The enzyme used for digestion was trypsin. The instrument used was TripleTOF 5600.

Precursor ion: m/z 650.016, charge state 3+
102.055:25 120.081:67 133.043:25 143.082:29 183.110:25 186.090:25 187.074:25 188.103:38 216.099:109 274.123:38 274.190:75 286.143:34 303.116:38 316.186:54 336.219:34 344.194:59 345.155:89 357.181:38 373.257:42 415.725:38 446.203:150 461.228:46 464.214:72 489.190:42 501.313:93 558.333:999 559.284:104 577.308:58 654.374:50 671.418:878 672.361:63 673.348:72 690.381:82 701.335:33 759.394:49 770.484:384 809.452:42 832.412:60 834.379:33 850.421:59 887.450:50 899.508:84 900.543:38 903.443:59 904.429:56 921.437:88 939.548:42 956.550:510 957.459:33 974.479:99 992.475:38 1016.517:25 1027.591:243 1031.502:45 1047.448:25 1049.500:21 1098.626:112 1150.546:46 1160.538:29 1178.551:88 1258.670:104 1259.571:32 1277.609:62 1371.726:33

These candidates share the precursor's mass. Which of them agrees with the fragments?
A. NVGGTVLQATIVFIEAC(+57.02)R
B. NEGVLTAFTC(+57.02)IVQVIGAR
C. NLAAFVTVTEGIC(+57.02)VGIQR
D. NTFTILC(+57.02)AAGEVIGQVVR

D.

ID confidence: 99%
Peak assignments: 102.055 = Imm-E | 120.081 = Imm-F | 133.043 = Imm-C(cam) | 143.082 = int. AA | 188.103 = a2 | 216.099 = b2 | 274.123 = int. LC(+57.02) | 274.190 = y2 | 336.219 = y6++ | 345.155 = b3-H2O | 373.257 = y3 | 446.203 = b4-H2O | 464.214 = b4 | 501.313 = y4 | 558.333 = y5 | 559.284 = b5-H2O | 577.308 = b5 | 671.418 = y6 | 672.361 = b6-H2O | 673.348 = b6-NH3 | 690.381 = b6 | 770.484 = y7 | 832.412 = b7-H2O | 850.421 = b7 | 903.443 = b8-H2O | 904.429 = b8-NH3 | 921.437 = b8 | 956.550 = y9 | 974.479 = b9-H2O | 992.475 = b9 | 1027.591 = y10 | 1031.502 = b10-H2O | 1049.500 = b10 | 1098.626 = y11 | 1160.538 = b11-H2O | 1178.551 = b11 | 1258.670 = y12 | 1277.609 = b12 | 1371.726 = y13